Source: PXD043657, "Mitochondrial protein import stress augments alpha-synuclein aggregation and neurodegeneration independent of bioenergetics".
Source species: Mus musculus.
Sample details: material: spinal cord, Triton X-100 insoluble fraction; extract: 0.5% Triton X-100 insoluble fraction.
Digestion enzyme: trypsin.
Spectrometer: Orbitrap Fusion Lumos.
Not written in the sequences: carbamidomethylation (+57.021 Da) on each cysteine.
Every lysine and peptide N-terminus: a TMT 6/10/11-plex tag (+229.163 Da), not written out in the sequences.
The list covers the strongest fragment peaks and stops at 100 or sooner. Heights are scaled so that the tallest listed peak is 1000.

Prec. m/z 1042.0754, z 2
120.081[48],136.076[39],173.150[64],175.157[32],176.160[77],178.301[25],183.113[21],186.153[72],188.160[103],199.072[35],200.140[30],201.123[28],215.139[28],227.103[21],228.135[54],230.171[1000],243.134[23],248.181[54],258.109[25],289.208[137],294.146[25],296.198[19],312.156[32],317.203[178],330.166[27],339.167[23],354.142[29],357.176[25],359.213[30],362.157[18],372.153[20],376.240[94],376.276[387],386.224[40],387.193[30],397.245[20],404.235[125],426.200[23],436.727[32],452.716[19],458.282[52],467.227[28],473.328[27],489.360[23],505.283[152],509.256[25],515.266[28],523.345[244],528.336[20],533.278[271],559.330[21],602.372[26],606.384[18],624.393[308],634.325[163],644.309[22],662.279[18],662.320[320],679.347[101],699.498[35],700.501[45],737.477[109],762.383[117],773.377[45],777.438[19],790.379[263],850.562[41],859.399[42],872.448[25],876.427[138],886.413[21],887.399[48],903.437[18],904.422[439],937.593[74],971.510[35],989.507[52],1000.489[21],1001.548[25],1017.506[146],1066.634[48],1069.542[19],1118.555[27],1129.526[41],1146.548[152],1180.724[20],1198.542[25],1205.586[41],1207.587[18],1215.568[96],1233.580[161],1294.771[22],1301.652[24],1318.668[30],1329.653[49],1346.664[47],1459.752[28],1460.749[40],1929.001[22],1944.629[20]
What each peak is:
376.276  y1 +K
523.345  y2 +F
624.393  y3 +T
737.477  y4 +I
850.562  y5 +L
937.593  y6 +S
1066.634  y7 +E
317.203  b1 +S
404.235  b2 +S
533.278  b3 +E
662.320  b4 +E
790.379  b5 +Q
904.422  b6 +N
1017.506  b7 +L
1146.548  b8 +E
1233.580  b9 +S
1346.664  b10 +L
1459.752  b11 +I
606.384  y3-H2O
386.224  b2-H2O
515.266  b3-H2O
644.309  b4-H2O
886.413  b6-H2O
887.399  b6-NH3
1129.526  b8-NH3
1215.568  b9-H2O
289.208  a1
376.240  a2
505.283  a3
634.325  a4
762.383  a5
876.427  a6
989.507  a7
1118.555  a8
1205.586  a9
1318.668  a10
183.113  internal-SL-H2O
200.140  internal-NL-CO
201.123  internal-SL
215.139  internal-IT
228.135  internal-NL
243.134  internal-LE
258.109  internal-EQ
312.156  internal-LES-H2O
330.166  internal-LES
339.167  internal-NLE-H2O
354.142  internal-EQN-H2O
357.176  internal-NLE
372.153  internal-EQN
120.081  Imm-F
230.171  whole tag
1460.749  b11 iso1
Top hit: SSEEQNLESLITFK (99%)
Formula: C86[13C]8H153N19[15N]2O31 | Mass error: +5.4 ppm | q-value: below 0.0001 | Protein match: Nestin (Nes, Q6P5H2) | Location: 644-657
Probable co-eluting peptide: EISFAYEVLSNPEK/2 at m/z 1042.57, with b3 559.330, y3 602.372, b5 777.438, b7 1069.542